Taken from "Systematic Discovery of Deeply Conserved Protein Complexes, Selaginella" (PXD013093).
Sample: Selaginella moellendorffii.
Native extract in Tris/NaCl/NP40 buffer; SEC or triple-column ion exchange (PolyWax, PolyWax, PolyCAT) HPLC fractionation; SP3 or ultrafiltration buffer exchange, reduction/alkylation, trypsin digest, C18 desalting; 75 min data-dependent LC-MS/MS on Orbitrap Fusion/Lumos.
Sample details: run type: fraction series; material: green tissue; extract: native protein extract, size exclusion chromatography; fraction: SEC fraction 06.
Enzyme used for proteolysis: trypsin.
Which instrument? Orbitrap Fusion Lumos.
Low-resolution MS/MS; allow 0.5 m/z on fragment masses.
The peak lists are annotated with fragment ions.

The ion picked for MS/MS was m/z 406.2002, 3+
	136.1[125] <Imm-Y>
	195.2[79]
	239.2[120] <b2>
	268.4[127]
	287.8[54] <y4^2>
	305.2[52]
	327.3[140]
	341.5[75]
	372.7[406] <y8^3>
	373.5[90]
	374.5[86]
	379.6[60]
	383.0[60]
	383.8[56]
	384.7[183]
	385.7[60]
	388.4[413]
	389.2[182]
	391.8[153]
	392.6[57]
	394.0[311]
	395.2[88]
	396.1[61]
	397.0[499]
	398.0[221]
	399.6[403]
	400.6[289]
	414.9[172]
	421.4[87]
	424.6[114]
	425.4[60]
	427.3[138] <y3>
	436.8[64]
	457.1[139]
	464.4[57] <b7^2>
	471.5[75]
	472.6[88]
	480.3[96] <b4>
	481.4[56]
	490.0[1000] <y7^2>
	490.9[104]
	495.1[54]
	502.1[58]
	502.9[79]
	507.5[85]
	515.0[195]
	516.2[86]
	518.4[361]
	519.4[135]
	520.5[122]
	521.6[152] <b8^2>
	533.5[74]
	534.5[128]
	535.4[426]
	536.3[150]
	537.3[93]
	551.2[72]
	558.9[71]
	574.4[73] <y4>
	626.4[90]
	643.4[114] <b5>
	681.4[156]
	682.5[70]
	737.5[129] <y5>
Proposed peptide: THLQYFHDR, 95%
Modified residues: none
Molecular formula: C55H77N17O15
Precursor mass error: +0.2 ppm
Explained intensity: 25%
Backbone bonds with an ion: 7 of 8
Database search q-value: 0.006
Precursor neutral mass: 1215.579 Da
Order not fixed by the main ion series: L3-Q4